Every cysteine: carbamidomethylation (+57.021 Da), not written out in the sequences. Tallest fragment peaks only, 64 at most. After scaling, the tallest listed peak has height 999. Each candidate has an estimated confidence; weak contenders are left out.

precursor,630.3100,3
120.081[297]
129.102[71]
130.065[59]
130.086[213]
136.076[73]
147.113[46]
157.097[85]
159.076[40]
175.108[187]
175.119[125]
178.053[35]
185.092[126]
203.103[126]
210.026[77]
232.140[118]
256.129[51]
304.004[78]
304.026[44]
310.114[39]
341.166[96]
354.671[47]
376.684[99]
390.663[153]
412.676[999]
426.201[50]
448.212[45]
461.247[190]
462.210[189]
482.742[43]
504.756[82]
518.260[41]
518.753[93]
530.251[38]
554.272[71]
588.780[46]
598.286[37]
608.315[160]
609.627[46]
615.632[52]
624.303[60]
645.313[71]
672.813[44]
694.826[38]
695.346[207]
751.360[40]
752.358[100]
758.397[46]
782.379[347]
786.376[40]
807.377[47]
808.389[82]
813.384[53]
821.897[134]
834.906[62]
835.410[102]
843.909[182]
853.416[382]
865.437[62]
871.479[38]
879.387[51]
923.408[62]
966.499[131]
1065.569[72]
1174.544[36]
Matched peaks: y1 +R at 175.12; y4 +GQT at 461.25; y5 +F at 608.32; y6 +S at 695.35; y7 +S at 782.38; y8 +A at 853.42; y9 +I at 966.50; y10 +V at 1065.57; y13^2 +AVD[Cation:Ca] at 694.83; y15^2 +NL at 808.39; y16^2 +A at 843.91; b2 +TT at 203.10; b9 at 923.41; y8-H2O at 835.41; y16-H2O^2 at 834.91; b2-H2O at 185.09; b3-H2O at 256.13; a2 at 175.11; prec-H2O^3 at 624.30; internal AS at 159.08; immonium F at 120.08
Candidate sequences:
1) TTANLAVDVIASSFGQTR plus a calcium ion in place of two protons (+37.947 Da), site not determined - good, 90%
Taxon: Homo sapiens
Neutral mass: 1887.908 Da

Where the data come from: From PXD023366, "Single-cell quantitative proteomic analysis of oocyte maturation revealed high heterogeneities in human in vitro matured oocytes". This sample is of Homo sapiens origin. Sample conditions: material: oocyte (single cell); time: metaphase II; treatment: in vitro maturation. The peptides come from proteins digested with trypsin. Recorded with HCD fragmentation (instrument: Q Exactive HF).